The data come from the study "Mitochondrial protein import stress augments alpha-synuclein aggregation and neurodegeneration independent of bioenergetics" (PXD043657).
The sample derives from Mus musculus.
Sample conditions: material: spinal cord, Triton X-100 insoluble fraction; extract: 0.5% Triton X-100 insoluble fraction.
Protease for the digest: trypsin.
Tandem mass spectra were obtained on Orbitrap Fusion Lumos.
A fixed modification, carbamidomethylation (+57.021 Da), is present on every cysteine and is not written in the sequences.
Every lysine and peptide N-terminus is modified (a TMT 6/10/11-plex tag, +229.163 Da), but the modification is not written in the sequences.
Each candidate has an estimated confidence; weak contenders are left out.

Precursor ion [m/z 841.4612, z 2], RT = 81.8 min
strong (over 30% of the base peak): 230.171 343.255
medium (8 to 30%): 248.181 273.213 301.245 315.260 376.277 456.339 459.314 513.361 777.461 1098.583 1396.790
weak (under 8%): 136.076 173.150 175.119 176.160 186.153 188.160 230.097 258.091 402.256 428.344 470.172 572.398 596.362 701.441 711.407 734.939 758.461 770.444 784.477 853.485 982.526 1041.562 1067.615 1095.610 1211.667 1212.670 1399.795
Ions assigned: 376.277 (y1 +K) | 343.255 (b1 +L) | 456.339 (b2 +L) | 513.361 (b3 +G) | 770.444 (b5 +PC) | 459.314 (y2-CH4SO) | 572.398 (y3-CH4SO) | 701.441 (y4-CH4SO) | 853.485 (b6-CH4SO) | 982.526 (b7-CH4SO) | 1095.610 (b8-CH4SO) | 315.260 (a1) | 428.344 (a2) | 230.171 (intact tag)
Call: LLGPCM(ox)EIM(ox)K
Probability correct: 99%
Calculated mass: 1680.9019 Da | Error: +3.6 ppm | Explained intensity: 64% | Backbone bonds with an ion: 5 of 9 | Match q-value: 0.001 | Organism: Mus musculus | Stretches of unproven order: P4-C5, M6-M9